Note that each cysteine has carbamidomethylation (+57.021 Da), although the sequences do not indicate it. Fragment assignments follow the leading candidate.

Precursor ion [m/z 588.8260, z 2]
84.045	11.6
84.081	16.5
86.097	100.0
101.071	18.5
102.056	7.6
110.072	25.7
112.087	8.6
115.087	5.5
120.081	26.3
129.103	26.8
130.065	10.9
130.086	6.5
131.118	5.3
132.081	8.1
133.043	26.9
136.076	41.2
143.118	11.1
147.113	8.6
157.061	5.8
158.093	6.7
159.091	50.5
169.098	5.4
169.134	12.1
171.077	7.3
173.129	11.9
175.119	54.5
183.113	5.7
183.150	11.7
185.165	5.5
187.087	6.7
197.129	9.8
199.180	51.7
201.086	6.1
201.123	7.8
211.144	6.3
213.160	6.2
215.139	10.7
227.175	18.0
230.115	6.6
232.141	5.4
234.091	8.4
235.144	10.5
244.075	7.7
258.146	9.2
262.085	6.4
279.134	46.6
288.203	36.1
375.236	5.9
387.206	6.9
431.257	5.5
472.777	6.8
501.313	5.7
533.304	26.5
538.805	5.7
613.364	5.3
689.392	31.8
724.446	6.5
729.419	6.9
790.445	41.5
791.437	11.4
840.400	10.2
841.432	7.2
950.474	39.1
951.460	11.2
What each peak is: 86.097 (imm L/I), 112.087 (imm R-NH3), 133.043 (imm C(cam)), 158.093 (y1-NH3), 175.119 (y1), 199.180 (a2), 227.175 (b2), 232.141 (y2), 258.146 (int(TVG)), 387.206 (b3), 533.304 (y5), 689.392 (y7), 790.445 (y8), 950.474 (y9)
Candidate: LLCTVGSLTGR
Conf.: 99%
Modified residues: only the fixed ones | Theoretical neutral mass: 1175.6332 Da | Explained intensity: 41% | Bond coverage: 6 of 10 | Precursor neutral mass: 1175.637 Da

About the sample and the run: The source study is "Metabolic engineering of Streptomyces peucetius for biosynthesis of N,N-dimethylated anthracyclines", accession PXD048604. organism=Streptomyces peucetius subsp. caesius. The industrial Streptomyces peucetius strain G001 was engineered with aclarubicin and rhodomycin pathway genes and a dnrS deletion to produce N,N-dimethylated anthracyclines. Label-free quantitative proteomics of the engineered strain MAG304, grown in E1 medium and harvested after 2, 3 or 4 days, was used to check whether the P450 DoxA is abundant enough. The peptides come from proteins digested with trypsin. MS/MS on Q Exactive HF, fragmentation by HCD.